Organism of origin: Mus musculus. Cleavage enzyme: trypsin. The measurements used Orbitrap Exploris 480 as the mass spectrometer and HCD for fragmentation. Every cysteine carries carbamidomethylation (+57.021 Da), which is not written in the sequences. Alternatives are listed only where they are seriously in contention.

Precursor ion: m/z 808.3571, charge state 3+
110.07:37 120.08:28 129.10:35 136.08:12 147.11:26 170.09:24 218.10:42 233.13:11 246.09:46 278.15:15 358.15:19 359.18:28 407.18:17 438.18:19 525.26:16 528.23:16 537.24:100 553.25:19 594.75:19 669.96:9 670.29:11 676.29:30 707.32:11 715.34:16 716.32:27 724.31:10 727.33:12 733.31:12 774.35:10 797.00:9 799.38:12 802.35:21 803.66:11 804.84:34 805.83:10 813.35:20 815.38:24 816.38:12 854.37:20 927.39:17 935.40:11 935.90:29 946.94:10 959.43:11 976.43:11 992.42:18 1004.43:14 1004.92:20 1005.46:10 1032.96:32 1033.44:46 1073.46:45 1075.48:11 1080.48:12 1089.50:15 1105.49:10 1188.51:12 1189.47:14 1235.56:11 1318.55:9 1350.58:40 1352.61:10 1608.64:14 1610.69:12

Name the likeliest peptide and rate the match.
NMLGHYVGSFEDPYHTHCMK
ID confidence: 90%

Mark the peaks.
y8^2 537.24, b2 246.09, y8 1073.46, a2 218.10, b12 1350.58, immonium H 110.07, y1-H2O 129.10, y13^2 804.84, y17^2 1032.96, y5 676.29, y15^2 935.90, immonium F 120.08, b3 359.18, b6 716.32, y1 147.11, b7 815.38, precursor-H2O^3 802.35, y14^2 854.37, y6 813.35, b5 553.25, y9^2 594.75, int(GHY) 358.15, y3 438.18, y6^2 407.18, y15-NH3^2 927.39, y8-H2O^2 528.23, a5 525.26, y18^2 1089.50, y2 278.15, y16^2 1004.43, y13 1608.64, y18-H2O^2 1080.48, y9 1188.51, b14 1610.69, immonium Y 136.08, y7 976.43, b9 959.43, b11 1235.56, b13^2 724.31